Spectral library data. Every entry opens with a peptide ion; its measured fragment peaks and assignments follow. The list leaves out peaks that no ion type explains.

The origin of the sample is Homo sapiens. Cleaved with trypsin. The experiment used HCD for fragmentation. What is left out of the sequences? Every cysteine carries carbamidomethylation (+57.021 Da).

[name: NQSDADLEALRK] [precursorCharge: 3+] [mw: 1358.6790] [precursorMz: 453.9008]
|| m/z || RA || label ||
|| 129.10 || 18 || y1-H2O+ ||
|| 130.09 || 8 || y1-NH3+ ||
|| 147.11 || 11 || y1+ ||
|| 175.07 || 9 || internal SD-CO ||
|| 187.07 || 8 || internal DA ||
|| 203.07 || 24 || internal SD ||
|| 215.14 || 8 || internal LE-CO ||
|| 226.08 || 30 || b2-NH3+ ||
|| 243.11 || 24 || b2+ ||
|| 243.13 || 10 || internal LE ||
|| 244.17 || 19 || y4++ ||
|| 274.10 || 8 || internal SDA ||
|| 299.69 || 11 || y5-H2O++ ||
|| 302.10 || 13 || internal DAD ||
|| 303.21 || 18 || y2+ ||
|| 308.69 || 8 || y5++ ||
|| 365.24 || 52 || y6++ ||
|| 389.13 || 16 || internal SDAD ||
|| 416.30 || 26 || y3+ ||
|| 422.75 || 37 || y7++ ||
|| 458.27 || 42 || y8++ ||
|| 487.34 || 91 || y4+ ||
|| 515.78 || 38 || y9++ ||
|| 550.29 || 9 || y10-H2O++ ||
|| 559.30 || 58 || y10++ ||
|| 598.37 || 12 || y5-H2O+ ||
|| 614.32 || 8 || y11-H2O++ ||
|| 614.82 || 14 || y11-NH3++ ||
|| 616.38 || 100 || y5+ ||
|| 631.24 || 11 || b6+ ||
|| 729.46 || 39 || y6+ ||
|| 844.49 || 30 || y7+ ||
|| 915.53 || 17 || y8+ ||
//
Probability: 0.99

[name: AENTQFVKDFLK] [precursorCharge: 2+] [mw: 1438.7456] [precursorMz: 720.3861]
|| m/z || RA || label ||
|| 120.08 || 23 || immonium F ||
|| 129.10 || 43 || y1-H2O+ ||
|| 130.09 || 40 || y1-NH3+ ||
|| 147.11 || 77 || y1+ ||
|| 173.09 || 52 || a2+ ||
|| 188.11 || 11 || internal NT-CO ||
|| 198.09 || 12 || internal NT-H2O ||
|| 201.09 || 69 || b2+ ||
|| 216.10 || 24 || internal NT ||
|| 230.12 || 12 || internal TQ ||
|| 244.10 || 9 || internal EN ||
|| 260.20 || 31 || y2+ ||
|| 315.13 || 25 || b3+ ||
|| 326.15 || 8 || internal NTQ-H2O ||
|| 344.16 || 11 || internal NTQ ||
|| 398.17 || 21 || b4-H2O+ ||
|| 407.27 || 47 || y3+ ||
|| 416.18 || 28 || b4+ ||
|| 490.27 || 10 || internal FVKD ||
|| 504.29 || 27 || y4-H2O+ ||
|| 522.30 || 43 || y4+ ||
|| 526.23 || 11 || b5-H2O+ ||
|| 527.22 || 10 || b5-NH3+ ||
|| 544.24 || 13 || b5+ ||
|| 563.33 || 22 || y9++ ||
|| 611.34 || 17 || y10-H2O++ ||
|| 611.84 || 27 || y10-NH3++ ||
|| 620.35 || 59 || y10++ ||
|| 650.40 || 51 || y5+ ||
|| 673.30 || 9 || b6-H2O+ ||
|| 674.29 || 12 || b6-NH3+ ||
|| 675.87 || 10 || y11-H2O++ ||
|| 684.87 || 14 || y11++ ||
|| 691.31 || 15 || b6+ ||
|| 711.38 || 25 || precursor-H2O++ ||
|| 711.88 || 34 || precursor-NH3++ ||
|| 749.46 || 48 || y6+ ||
|| 773.36 || 13 || b7-NH3+ ||
|| 790.38 || 9 || b7+ ||
|| 878.52 || 9 || y7-H2O+ ||
|| 896.53 || 100 || y7+ ||
|| 1006.58 || 9 || y8-H2O+ ||
|| 1007.57 || 30 || y8-NH3+ ||
|| 1024.59 || 34 || y8+ ||
|| 1033.51 || 27 || b9+ ||
|| 1125.64 || 33 || y9+ ||
|| 1180.58 || 22 || b10+ ||
|| 1222.66 || 10 || y10-NH3+ ||
|| 1239.68 || 27 || y10+ ||
|| 1293.66 || 10 || b11+ ||
|| 1294.66 || 11 || b11+ M+1 ||
//
Probability: 0.99

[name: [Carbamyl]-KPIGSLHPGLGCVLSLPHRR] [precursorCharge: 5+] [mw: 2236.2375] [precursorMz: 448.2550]
|| m/z || RA || label ||
|| 175.12 || 8 || y1+ ||
|| 274.66 || 4 || y4-NH3++ ||
|| 283.17 || 14 || y4++ ||
|| 339.71 || 5 || y5++ ||
|| 383.23 || 74 || y6++ ||
|| 430.77 || 5 || y7-H2O++ ||
|| 431.26 || 4 || y7-NH3++ ||
|| 439.77 || 100 || y7++ ||
|| 465.76 || 6 || b9++ ||
|| 487.94 || 5 || y13+++ ||
|| 489.30 || 34 || y8++ ||
|| 522.30 || 4 || b10++ ||
|| 542.30 || 4 || b11-NH3++ ||
|| 548.31 || 9 || y4-NH3+ ||
|| 550.81 || 15 || b11++ ||
|| 565.33 || 6 || y4+ ||
|| 605.34 || 4 || internal PIGSLH ||
|| 622.31 || 7 || b12-NH3++ ||
|| 630.83 || 11 || b12++ ||
|| 731.41 || 7 || y13++ ||
//
Probability: 0.99